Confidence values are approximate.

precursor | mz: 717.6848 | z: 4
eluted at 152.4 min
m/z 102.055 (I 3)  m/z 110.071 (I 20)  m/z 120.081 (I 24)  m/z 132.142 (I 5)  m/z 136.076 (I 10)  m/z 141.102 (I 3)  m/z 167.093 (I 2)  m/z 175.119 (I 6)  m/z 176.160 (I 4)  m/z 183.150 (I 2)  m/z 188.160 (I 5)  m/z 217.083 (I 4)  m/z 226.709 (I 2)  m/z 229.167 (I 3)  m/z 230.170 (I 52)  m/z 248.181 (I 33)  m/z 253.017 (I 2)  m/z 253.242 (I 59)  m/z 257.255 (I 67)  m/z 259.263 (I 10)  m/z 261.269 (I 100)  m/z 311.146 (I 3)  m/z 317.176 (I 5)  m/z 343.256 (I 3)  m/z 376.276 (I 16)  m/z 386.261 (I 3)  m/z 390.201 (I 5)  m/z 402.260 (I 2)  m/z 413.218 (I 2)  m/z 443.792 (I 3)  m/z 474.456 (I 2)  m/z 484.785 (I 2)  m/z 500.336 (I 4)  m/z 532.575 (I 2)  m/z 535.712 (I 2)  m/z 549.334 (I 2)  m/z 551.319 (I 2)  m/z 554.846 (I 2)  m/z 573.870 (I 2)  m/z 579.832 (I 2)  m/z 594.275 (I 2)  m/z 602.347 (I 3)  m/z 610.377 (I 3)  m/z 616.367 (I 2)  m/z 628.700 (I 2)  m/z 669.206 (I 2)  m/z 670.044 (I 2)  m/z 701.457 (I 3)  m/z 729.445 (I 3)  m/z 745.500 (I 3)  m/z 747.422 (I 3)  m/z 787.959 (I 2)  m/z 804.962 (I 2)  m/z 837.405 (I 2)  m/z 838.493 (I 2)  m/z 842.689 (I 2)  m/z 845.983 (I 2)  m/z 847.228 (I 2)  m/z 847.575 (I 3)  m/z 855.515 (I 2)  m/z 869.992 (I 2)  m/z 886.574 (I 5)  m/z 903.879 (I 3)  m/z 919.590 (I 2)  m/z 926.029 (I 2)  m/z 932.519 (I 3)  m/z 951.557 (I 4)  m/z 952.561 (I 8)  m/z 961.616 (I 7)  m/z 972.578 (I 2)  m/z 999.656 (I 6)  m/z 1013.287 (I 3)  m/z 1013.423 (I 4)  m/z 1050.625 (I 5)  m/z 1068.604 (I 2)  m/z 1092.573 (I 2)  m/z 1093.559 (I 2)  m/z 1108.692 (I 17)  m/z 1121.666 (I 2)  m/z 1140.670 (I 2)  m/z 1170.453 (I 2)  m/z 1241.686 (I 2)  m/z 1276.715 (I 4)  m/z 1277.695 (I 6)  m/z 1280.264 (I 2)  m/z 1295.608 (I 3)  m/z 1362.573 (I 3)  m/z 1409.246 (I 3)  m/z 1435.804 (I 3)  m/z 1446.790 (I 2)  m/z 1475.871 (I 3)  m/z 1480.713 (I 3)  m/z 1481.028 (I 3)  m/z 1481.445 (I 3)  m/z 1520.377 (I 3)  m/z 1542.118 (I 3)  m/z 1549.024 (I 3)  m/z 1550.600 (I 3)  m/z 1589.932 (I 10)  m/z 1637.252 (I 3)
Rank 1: (tmt)-GK(tmt)EILFLSENAVFNNK(tmt)K(tmt)
P(correct): 99%
Modified residues: a TMT 6/10/11-plex tag on the N-terminus, a TMT 6/10/11-plex tag on K2, a TMT 6/10/11-plex tag on K16 and a TMT 6/10/11-plex tag on K17 | Elemental formula: C121[13C]16H223N27[15N]4O34 | Theoretical neutral mass: 2866.7092 Da | Intensity explained: 25% | Backbone bonds with an ion: 10 of 16 | Protein: glucose-6-phosphate 1-epimerase (MGAL_10B009087, A0A8B6ES54) | Protein's organism: Mytilus galloprovincialis | Residues whose order the peaks leave open: G1-I4, S8-E9, A11-V12, N15-K16
Interpreted peaks: 102.055 is Imm-E, 120.081 is Imm-F, 230.170 is intact tag, 376.276 is y1, 443.792 is b4++, 500.336 is b5++, 554.846 is y5++, 573.870 is b6++, 729.445 is b9-H2O++, 745.500 is a3, 804.962 is y10++, 847.575 is y3, 886.574 is b4, 926.029 is y12-H2O++, 961.616 is y4, 999.656 is b5, 1108.692 is y5, 1475.871 is b9, 1589.932 is b10

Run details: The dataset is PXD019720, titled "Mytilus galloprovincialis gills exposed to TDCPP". Taxonomy: Mytilus galloprovincialis. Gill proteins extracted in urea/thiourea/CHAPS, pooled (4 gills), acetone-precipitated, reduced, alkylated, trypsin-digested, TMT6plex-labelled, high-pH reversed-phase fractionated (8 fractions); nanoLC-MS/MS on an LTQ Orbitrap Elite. Recorded for this sample: run type: fraction series; material: gills; mixed conditions: control, solvent control (acetone) and TDCPP 10 µg/L at 7 and 28 days; extract: high pH reversed-phase peptide fraction; fraction: fraction 8. Digestion of the proteins employed trypsin. MS used: LTQ Orbitrap Elite.